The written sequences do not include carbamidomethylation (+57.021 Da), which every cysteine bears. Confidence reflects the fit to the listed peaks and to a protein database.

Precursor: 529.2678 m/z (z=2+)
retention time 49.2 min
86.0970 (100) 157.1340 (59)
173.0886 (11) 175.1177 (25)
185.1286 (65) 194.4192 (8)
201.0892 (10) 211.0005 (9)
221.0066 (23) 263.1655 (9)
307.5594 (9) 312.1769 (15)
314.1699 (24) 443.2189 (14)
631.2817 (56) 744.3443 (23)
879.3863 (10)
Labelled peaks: [(175.1177, "y1 +R"), (312.1769, "y2 +H"), (443.2189, "y3 +M"), (631.2817, "y5 +GM"), (185.1286, "b2 +IA"), (314.1699, "b3 +E"), (157.1340, "a2"), (86.0970, "Imm-L/I")]
Proposed peptides:
1. IAEIGMMHR, 99%
Share of listed intensity explained: 76%
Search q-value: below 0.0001
Species: Streptococcus pneumoniae
Precursor neutral mass: 1056.521 Da

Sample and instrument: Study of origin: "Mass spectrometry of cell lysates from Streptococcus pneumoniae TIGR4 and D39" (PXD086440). The study covers Streptococcus pneumoniae TIGR4 and Streptococcus pneumoniae D39. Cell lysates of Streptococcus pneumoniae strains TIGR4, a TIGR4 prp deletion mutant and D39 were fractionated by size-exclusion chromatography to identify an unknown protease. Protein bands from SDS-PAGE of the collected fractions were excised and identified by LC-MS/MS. Sample details: strain: D39; genotype: wild type; material: cell lysate; extract: size-exclusion fractions 4-5, >10 kDa, SDS-PAGE band. Enzyme: trypsin. The measurements were made on Q Exactive HF.